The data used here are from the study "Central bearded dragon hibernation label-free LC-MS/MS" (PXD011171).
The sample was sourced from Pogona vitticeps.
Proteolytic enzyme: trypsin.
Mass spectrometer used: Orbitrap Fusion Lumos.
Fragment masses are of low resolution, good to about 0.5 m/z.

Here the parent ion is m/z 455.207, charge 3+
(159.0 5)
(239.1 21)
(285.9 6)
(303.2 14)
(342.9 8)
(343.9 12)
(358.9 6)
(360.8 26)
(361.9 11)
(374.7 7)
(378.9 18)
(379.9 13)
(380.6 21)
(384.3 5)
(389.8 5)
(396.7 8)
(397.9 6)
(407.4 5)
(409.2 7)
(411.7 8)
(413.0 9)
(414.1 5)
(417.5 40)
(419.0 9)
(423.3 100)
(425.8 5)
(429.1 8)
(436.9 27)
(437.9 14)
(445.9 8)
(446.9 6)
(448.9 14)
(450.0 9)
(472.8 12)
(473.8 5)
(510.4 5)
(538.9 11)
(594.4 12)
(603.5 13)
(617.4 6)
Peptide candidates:
* SAEGGEGDDKDKR - near certain, 99%
Modifications: none; Formula: C52H86N18O25; Calculated monoisotopic mass: 1362.6012 Da; Backbone bonds with an ion: 5 of 12; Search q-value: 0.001; Source protein: Calcium-transporting ATPase (ATP2B2, A0ABM5FKB8); Organism: Pogona vitticeps
Peaks accounted for: 159.0 b2, 303.2 y2, 417.5 y7++, 510.4 y9++, 538.9 y10++, 594.4 y11-H2O++, 603.5 y11++